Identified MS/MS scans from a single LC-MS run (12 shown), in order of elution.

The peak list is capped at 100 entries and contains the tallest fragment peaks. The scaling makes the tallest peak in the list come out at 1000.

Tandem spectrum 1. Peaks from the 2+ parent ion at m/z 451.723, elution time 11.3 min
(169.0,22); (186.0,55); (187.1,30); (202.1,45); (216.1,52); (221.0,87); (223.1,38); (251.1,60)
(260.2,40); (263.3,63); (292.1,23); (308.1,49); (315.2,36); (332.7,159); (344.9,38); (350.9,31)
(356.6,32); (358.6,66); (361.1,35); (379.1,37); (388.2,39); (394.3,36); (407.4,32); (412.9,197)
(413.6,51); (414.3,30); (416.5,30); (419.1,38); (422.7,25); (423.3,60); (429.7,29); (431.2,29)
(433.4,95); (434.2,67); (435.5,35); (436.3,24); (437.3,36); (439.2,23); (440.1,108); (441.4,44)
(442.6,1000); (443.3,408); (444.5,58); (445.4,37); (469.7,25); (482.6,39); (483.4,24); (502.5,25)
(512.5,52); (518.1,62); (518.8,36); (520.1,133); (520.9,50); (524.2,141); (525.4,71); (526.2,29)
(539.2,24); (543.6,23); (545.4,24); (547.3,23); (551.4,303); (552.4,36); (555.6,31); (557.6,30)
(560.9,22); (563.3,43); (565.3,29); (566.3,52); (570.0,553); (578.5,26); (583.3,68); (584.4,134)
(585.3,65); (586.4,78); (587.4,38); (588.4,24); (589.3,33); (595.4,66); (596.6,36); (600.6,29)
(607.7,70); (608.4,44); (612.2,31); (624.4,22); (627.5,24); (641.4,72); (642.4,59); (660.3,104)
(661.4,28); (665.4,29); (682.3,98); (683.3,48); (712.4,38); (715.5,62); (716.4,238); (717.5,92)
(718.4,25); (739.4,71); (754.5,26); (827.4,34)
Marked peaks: 423.3: y3; 524.2: y4; 682.3: y6; 739.4: y7; 221.0: b2; 308.1: b3; 379.1: b4; 332.7: y6-H2O^2; 442.6: precursor-H2O^2; 683.3: y6+i
Proposed sequence: YGSATFTR (99%)
Molecular formula: C40H59N11O13 | Monoisotopic mass: 901.4294 Da | Precursor neutral mass: 901.431 Da

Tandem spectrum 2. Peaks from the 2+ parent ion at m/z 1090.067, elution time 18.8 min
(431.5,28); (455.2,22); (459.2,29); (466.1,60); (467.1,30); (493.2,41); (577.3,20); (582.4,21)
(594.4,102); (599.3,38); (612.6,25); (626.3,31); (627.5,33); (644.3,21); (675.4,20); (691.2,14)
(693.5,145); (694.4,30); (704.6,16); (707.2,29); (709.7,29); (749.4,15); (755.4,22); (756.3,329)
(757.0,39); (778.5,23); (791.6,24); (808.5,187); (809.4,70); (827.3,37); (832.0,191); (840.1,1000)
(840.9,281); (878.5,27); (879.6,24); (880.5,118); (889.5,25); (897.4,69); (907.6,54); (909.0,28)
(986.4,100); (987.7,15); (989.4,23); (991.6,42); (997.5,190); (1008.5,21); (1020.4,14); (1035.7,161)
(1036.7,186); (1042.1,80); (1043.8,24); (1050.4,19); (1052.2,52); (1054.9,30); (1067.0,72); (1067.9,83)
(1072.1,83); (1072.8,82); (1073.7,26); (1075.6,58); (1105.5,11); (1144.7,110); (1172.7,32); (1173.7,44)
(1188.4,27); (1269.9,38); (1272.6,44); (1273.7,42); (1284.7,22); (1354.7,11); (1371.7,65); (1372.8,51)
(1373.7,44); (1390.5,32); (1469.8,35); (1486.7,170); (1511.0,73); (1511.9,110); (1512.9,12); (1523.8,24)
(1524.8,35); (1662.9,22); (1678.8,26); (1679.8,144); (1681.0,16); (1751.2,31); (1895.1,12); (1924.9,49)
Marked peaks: 431.5: y3; 594.4: y4; 693.5: y5; 808.5: y6; 907.6: y7; 1035.7: y8; 1172.7: y9; 1511.0: y12; 756.3: y12^2; 840.1: y14^2; 879.6: b9; 1144.7: b11; 1272.6: b12; 1371.7: b13; 1486.7: b14; 889.5: y7-H2O; 749.4: b8-NH3; 1469.8: b14-NH3; 694.4: y5+i; 809.4: y6+i; 1273.7: b12+i; 1372.8: b13+i
Proposed sequence: LGQSDPAPLQHQVDVYQKR (99%)
Molecular formula: C95H151N29O30 | Monoisotopic mass: 2178.1182 Da | From protein: Transketolase (Tkt, P50137) | Protein positions: 187-205 | Precursor neutral mass: 2178.119 Da

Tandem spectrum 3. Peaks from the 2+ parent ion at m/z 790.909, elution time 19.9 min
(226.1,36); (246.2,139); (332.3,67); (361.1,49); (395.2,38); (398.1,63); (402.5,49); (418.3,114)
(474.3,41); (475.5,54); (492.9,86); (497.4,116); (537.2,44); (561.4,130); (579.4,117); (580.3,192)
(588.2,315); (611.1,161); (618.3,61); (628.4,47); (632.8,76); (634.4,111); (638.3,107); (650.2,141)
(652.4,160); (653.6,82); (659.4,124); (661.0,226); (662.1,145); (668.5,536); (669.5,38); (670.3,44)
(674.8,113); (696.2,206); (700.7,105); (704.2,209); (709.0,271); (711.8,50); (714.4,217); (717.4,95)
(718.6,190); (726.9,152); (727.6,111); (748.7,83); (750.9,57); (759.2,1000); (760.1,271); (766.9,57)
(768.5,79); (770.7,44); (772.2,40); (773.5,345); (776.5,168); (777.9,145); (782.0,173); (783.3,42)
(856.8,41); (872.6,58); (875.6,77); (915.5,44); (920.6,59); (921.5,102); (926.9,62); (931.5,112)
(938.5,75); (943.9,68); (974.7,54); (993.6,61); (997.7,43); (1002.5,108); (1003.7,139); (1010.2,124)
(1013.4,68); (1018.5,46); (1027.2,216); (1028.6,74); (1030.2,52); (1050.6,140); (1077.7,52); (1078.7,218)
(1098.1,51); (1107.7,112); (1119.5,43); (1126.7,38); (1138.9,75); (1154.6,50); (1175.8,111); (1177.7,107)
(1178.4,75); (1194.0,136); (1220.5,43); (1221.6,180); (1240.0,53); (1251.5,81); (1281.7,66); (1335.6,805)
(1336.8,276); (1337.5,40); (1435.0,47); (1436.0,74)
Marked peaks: 246.2: y2; 474.3: y4; 588.2: y5; 921.5: y8; 1077.7: y9; 661.0: y11^2; 993.6: b8; 497.4: b8^2; 1107.7: b9; 1220.5: b10; 1335.6: b11; 668.5: b11^2; 782.0: precursor-H2O^2
Proposed sequence: MEKDRFSVNLDVK (99%)
Molecular formula: C68H113N19O22S | Monoisotopic mass: 1579.8028 Da | From protein: Alpha-crystallin B chain (Cryab, P23928) | Protein positions: 70-82 | Precursor neutral mass: 1579.803 Da

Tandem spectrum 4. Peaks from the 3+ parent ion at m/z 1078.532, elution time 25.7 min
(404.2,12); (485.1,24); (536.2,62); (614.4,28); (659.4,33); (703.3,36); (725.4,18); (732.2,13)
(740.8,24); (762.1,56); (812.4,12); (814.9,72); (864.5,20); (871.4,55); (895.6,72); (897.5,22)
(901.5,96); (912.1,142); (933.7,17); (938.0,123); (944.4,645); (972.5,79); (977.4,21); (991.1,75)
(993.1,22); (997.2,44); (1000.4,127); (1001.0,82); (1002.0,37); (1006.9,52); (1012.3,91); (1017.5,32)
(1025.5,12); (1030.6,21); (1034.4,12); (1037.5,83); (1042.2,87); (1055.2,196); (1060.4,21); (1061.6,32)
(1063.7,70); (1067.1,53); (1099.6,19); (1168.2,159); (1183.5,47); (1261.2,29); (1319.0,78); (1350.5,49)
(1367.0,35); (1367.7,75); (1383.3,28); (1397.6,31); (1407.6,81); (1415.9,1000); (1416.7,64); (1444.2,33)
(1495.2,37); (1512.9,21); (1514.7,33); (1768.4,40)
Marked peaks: 814.9: y14^2; 871.4: y15^2; 1017.5: y17^2; 1261.2: y22^2; 1319.0: y23^2; 1367.0: y24^2; 912.1: y24^3; 1415.9: y25^2; 944.4: y25^3; 404.2: b5; 1000.4: b11; 1099.6: b12; 1042.2: b20^2; 1407.6: y25-NH3^2
Proposed sequence: STGGTPPDSSLVTYELHSRPEQDKFSQAAK (90%)
Molecular formula: C139H217N39O50 | Monoisotopic mass: 3232.5636 Da | From protein: Dynactin subunit 2 (Dctn2, Q6AYH5) | Protein positions: 195-224 | Precursor neutral mass: 3232.574 Da

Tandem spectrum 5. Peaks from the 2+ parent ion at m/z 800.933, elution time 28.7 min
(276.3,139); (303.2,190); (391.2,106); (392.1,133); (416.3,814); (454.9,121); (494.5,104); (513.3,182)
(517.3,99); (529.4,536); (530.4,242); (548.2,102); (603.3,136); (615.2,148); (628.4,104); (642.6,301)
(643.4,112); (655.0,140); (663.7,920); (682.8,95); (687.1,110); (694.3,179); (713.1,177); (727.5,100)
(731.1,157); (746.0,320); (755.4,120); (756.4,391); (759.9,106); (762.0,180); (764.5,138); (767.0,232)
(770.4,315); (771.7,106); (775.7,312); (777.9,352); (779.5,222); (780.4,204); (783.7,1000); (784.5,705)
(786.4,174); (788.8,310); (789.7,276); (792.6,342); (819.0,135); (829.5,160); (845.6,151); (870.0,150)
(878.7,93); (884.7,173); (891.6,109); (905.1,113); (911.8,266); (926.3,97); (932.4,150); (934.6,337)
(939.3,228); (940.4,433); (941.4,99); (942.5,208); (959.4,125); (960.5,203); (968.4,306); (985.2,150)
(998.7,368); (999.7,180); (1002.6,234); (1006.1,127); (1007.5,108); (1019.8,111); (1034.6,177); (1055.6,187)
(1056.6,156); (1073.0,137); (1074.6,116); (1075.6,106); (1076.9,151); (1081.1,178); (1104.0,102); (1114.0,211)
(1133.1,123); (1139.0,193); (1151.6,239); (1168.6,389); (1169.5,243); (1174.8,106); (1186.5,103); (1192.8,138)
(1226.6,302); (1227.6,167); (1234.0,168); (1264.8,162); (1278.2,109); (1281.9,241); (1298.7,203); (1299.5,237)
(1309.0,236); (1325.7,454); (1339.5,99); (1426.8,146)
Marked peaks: 303.2: y2; 416.3: y3; 529.4: y4; 642.6: y5; 770.4: y6; 884.7: y7; 998.7: y8; 1226.6: y10; 1325.7: y11; 663.7: y11^2; 727.5: y12^2; 276.3: b2; 603.3: b5; 959.4: b8; 1298.7: b11; 1426.8: b12; 942.5: b8-NH3; 530.4: y4+i; 643.4: y5+i; 999.7: y8+i; 1227.6: y10+i
Proposed sequence: FQVNNNNQLLLQR (99%)
Molecular formula: C69H113N23O21 | Monoisotopic mass: 1599.8481 Da | Precursor neutral mass: 1599.851 Da

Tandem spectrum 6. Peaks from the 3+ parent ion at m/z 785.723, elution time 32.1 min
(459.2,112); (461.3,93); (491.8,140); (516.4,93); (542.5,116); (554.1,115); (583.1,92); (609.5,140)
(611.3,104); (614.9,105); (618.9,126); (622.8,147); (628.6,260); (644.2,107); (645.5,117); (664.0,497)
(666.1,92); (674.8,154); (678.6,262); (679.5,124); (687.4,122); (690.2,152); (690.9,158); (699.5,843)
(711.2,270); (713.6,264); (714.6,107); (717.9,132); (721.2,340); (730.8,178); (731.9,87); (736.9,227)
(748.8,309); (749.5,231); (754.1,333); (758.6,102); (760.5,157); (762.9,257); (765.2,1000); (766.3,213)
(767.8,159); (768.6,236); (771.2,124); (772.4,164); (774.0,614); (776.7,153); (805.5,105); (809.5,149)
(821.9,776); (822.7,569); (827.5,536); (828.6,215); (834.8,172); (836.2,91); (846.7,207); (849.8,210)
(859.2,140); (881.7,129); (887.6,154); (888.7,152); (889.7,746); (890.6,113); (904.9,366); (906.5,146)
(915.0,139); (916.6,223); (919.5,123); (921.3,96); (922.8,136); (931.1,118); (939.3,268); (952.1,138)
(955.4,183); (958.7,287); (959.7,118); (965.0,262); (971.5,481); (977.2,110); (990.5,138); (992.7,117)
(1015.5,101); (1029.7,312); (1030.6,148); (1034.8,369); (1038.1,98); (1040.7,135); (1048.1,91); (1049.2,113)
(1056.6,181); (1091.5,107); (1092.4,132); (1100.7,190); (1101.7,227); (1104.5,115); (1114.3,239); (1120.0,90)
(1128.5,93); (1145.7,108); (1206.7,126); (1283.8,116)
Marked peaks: 713.6: y6; 827.5: y7; 958.7: y8; 1029.7: y9; 1100.7: y10; 687.4: y12^2; 628.6: b11^2; 664.0: b12^2; 699.5: b13^2; 765.2: b14^2; 821.9: b15^2; 1034.8: b19^2; 714.6: y6+i; 828.6: y7+i; 959.7: y8+i; 1030.6: y9+i
Proposed sequence: SHSNKLVTDC(cam)IAAMNPDNVLR (99%)
Molecular formula: C97H163N31O33S2 | Monoisotopic mass: 2354.1471 Da | From protein: 3'(2'),5'-bisphosphate nucleotidase 1 (Bpnt1, Q9Z1N4) | Protein positions: 197-217 | Precursor neutral mass: 2354.147 Da

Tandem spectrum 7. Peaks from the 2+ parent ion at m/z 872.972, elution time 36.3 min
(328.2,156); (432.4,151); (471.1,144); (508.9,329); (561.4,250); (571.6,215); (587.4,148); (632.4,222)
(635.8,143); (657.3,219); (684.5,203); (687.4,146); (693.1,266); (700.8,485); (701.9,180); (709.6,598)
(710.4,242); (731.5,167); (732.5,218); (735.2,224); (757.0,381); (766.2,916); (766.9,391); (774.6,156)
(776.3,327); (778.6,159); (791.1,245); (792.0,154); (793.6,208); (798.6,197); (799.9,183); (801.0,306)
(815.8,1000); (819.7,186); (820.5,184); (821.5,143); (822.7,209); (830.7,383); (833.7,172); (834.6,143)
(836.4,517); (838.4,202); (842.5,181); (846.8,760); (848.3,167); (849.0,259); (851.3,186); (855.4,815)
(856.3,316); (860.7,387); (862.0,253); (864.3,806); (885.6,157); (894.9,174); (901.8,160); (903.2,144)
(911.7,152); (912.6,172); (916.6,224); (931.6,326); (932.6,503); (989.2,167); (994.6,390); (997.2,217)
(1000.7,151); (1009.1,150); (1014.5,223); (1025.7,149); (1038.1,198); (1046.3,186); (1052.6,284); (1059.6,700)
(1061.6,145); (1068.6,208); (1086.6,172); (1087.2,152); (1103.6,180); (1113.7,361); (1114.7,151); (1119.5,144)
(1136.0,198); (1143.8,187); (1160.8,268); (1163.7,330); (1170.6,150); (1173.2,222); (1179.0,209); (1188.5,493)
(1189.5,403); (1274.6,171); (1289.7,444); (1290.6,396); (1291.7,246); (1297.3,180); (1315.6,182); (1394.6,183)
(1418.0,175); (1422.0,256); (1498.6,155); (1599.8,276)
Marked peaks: 432.4: y4; 561.4: y5; 632.4: y6; 731.5: y7; 860.7: y8; 931.6: y9; 1059.6: y10; 1188.5: y11; 1289.7: y12; 709.6: y13^2; 766.2: y14^2; 815.8: y15^2; 328.2: b3; 885.6: b8; 1014.5: b9; 1113.7: b10; 1170.6: y11-H2O; 864.3: precursor-H2O^2; 1114.7: b10+i; 1189.5: y11+i; 1290.6: y12+i
Proposed sequence: DVLQTEKAEVAEALTK (99%)
Molecular formula: C75H129N19O28 | Monoisotopic mass: 1743.9254 Da | From protein: Ciliary rootlet coiled-coil, rootletin (Crocc, A0A8I5ZN13) | Protein positions: 699-714 | Precursor neutral mass: 1743.929 Da

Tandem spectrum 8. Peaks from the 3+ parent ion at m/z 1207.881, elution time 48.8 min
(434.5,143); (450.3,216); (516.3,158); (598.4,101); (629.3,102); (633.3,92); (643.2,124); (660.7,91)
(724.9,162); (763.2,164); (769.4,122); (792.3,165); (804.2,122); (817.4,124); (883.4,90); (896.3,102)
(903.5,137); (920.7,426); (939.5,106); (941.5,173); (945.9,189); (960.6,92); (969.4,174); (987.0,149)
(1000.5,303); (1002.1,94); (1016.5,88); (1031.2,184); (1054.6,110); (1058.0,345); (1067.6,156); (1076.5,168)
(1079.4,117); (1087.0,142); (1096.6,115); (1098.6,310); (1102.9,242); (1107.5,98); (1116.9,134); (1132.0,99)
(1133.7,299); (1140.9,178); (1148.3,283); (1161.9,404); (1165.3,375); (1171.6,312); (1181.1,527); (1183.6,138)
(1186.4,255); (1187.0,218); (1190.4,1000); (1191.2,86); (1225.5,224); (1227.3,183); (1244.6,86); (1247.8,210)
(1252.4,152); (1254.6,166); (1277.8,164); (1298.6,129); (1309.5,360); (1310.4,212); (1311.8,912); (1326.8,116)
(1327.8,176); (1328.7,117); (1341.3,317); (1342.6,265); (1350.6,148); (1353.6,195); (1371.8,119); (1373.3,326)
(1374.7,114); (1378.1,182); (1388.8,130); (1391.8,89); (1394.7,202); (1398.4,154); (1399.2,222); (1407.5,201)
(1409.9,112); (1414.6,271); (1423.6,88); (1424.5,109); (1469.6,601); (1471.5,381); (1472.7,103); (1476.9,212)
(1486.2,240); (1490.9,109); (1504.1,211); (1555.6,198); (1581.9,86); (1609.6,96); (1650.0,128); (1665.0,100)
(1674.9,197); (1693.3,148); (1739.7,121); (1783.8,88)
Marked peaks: 1096.6: y8; 1225.5: y9; 1471.5: y11; 1311.8: y20^2; 1476.9: y23^2; 450.3: b8^2; 1000.5: b9; 1388.8: b12; 1327.8: b22^2; 1407.5: b23^2; 1079.4: y8-NH3 or b10-H2O; 1472.7: y11+i
Proposed sequence: ALKELDQTTPQYMENMEQVFEQC(cam)QQFEEK (90%)
Molecular formula: C155H237N39O55S3 | Monoisotopic mass: 3620.6109 Da | From protein: Protein kinase C and casein kinase substrate in neurons 2 protein (Pacsin2, Q9QY17) | Protein positions: 211-239 | Precursor neutral mass: 3620.621 Da

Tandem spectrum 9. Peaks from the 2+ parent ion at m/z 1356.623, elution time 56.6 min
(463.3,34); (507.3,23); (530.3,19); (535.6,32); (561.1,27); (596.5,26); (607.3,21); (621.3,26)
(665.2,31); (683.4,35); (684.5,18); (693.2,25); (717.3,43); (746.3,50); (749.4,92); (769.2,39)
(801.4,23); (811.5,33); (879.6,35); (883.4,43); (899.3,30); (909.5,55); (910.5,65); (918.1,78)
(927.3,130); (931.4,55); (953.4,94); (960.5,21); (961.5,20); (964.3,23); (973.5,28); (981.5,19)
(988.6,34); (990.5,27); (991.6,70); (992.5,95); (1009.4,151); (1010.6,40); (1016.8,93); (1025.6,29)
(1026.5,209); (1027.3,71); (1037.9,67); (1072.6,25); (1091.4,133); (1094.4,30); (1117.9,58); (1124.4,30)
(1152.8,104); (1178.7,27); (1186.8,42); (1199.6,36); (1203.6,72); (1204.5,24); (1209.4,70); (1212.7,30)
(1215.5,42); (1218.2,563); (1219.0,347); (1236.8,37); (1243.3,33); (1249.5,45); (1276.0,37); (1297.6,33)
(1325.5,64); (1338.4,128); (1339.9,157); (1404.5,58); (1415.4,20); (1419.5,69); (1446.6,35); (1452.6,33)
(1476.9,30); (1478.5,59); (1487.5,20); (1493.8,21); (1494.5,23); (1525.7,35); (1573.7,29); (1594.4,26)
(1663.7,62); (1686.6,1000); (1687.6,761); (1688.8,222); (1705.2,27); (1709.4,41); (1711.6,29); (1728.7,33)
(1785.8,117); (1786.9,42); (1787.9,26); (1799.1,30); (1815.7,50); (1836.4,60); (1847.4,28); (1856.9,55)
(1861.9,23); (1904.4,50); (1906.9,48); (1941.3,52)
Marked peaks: 530.3: y4; 953.4: y7; 1203.6: y9; 1686.6: y13; 1785.8: y14; 1856.9: y15; 1218.2: y21^2; 769.2: b7; 927.3: b9; 1026.5: b10; 1906.9: b17; 665.2: b6-NH3; 910.5: b9-NH3; 1009.4: b10-NH3; 899.3: a9; 1027.3: b10+i; 1204.5: y9+i; 1687.6: y13+i; 1786.9: y14+i
Proposed sequence: YNPGSYSSAVPLLC(cam)SYFFEEEPR (90%)
Molecular formula: C124H174N28O39S | Monoisotopic mass: 2711.2214 Da | From protein: Retinol-binding protein 3 (Rbp3, G3V8Q4) | Protein positions: 782-804 | Precursor neutral mass: 2711.231 Da

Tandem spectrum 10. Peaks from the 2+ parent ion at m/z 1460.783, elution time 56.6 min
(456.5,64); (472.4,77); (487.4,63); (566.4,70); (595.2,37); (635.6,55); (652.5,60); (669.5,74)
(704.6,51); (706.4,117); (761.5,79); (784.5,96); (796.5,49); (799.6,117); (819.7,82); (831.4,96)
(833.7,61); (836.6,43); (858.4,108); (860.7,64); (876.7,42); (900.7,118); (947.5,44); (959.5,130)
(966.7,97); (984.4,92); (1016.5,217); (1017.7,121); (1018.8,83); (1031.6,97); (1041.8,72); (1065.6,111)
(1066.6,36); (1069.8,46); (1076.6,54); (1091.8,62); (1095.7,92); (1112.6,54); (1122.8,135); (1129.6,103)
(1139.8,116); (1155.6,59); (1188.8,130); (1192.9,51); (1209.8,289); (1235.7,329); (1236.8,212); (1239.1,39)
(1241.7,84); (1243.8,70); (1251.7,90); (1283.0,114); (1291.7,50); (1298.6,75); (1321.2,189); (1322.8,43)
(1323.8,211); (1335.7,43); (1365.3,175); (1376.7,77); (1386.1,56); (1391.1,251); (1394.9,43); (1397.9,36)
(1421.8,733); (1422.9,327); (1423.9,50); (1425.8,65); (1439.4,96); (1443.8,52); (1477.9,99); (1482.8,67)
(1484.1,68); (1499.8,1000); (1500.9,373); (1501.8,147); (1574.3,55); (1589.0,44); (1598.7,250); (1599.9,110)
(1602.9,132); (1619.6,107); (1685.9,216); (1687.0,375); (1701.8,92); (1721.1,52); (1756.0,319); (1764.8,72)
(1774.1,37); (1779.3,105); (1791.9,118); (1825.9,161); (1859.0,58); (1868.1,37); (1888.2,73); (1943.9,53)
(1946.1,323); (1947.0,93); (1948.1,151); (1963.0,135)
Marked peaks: 831.4: y8; 959.5: y9; 1016.5: y10; 1129.6: y11; 1499.8: y14; 1685.9: y16; 1946.1: y18; 761.5: b7; 1235.7: b11; 1322.8: b12; 1421.8: b13; 1791.9: b16; 1112.6: y11-NH3; 1482.8: y14-NH3; 858.4: b8-H2O; 1888.2: b17-NH3; 947.5: a9; 1017.7: y10+i; 1236.8: b11+i; 1422.9: b13+i; 1500.9: y14+i; 1947.0: y18+i
Proposed sequence: GLYGIKEDVFLSVPC(cam)ILGQNGISDVVK (90%)
Molecular formula: C132H214N32O40S | Monoisotopic mass: 2919.5416 Da | Precursor neutral mass: 2919.551 Da

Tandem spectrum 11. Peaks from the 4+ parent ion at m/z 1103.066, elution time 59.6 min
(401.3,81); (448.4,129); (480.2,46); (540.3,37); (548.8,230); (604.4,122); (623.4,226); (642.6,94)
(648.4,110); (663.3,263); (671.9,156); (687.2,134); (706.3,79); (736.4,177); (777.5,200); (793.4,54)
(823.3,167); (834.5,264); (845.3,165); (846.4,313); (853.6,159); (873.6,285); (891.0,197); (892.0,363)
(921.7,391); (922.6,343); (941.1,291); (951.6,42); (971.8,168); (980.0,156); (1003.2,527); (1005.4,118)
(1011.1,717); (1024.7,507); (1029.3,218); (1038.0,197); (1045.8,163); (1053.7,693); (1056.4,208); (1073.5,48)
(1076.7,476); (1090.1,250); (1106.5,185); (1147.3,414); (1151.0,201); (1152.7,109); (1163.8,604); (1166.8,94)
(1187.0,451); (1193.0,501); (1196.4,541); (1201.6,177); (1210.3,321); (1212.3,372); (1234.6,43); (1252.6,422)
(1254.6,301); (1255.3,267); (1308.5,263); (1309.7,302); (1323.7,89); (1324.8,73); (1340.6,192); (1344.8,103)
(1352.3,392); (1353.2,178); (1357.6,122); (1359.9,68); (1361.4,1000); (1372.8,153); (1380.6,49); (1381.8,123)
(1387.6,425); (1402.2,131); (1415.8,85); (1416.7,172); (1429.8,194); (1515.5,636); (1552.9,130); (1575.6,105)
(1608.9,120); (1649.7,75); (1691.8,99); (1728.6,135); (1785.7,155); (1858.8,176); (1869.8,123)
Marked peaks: 448.4: y4; 648.4: y6; 834.5: y8; 921.7: y9; 1252.6: y12; 1608.9: y15; 1147.3: y32^3; 1415.8: b12; 1552.9: b13; 980.0: b17^2; 1357.6: b24^2; 1515.5: b27^2; 1163.8: b31^3; 1254.6: b34^3; 1234.6: y12-H2O; 1053.7: y20^2 or b18^2; 1152.7: b20^2 or y22^2
Proposed sequence: FLSHC(cam)LLVTLAC(cam)HHPGDFTPAMHASLDKFLASVSTVLTSK (99%)
Molecular formula: C198H310N52O56S3 | Monoisotopic mass: 4408.2170 Da | Precursor neutral mass: 4408.235 Da

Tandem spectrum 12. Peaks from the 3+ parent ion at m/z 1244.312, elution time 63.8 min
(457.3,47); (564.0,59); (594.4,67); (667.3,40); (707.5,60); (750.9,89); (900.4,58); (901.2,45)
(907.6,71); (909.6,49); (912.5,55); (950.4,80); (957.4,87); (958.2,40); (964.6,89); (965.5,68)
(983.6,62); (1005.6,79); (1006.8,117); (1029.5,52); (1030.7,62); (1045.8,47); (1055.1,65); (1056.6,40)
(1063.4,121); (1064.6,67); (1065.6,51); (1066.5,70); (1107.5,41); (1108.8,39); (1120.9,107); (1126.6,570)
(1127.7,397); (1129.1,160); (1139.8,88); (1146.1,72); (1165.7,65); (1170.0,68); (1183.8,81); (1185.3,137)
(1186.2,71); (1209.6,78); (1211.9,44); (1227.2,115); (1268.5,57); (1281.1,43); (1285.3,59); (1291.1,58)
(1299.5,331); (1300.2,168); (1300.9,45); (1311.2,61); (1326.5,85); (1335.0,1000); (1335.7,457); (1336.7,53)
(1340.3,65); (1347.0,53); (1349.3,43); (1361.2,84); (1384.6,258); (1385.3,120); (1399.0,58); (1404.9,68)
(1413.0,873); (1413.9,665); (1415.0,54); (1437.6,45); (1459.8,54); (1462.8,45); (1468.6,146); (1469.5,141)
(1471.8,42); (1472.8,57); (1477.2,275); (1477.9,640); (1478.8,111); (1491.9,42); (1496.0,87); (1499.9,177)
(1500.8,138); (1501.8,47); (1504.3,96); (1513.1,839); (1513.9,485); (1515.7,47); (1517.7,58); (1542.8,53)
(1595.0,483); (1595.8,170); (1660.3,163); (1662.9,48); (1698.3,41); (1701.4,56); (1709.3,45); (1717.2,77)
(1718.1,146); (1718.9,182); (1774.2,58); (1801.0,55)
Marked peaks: 1029.5: y10; 1126.6: y11; 1499.9: y14; 1662.9: y15; 1006.8: y18^2; 1185.3: y21^2; 1299.5: y23^2; 1335.0: y24^2; 1384.6: y25^2; 1413.0: y26^2; 1477.2: y27^2; 1513.1: y28^2; 1660.3: y30^2; 707.5: b6; 907.6: b8; 964.6: b9; 1468.6: y27-H2O^2; 957.4: y17^2 or b18-H2O^2; 1504.3: y28-NH3^2 or y28-H2O^2; 965.5: b9+i; 1500.8: y14+i
Proposed sequence: ALIDMYAEGVADLDEIVLHYPYIPPGEKEASLAK (99%)
Molecular formula: C171H264N38O53S | Monoisotopic mass: 3729.8852 Da | From protein: Glutathione S-transferase alpha-3 (Gsta3, P04904) | Protein positions: 90-123 | Precursor neutral mass: 3729.914 Da

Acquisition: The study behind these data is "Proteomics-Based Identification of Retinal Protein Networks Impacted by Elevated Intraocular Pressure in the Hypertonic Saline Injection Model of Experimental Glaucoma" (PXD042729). Species sampled: Rattus norvegicus. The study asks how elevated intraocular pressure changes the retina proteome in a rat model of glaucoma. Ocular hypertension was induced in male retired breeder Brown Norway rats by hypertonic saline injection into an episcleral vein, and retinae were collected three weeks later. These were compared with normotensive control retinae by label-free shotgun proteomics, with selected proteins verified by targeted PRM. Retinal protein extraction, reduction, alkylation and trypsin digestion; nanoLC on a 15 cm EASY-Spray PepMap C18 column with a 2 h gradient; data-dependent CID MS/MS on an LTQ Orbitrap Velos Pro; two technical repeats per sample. Proteolysis was carried out with trypsin. The peptides were measured on LTQ Orbitrap Velos. Fragment m/z values are accurate only to about 0.5.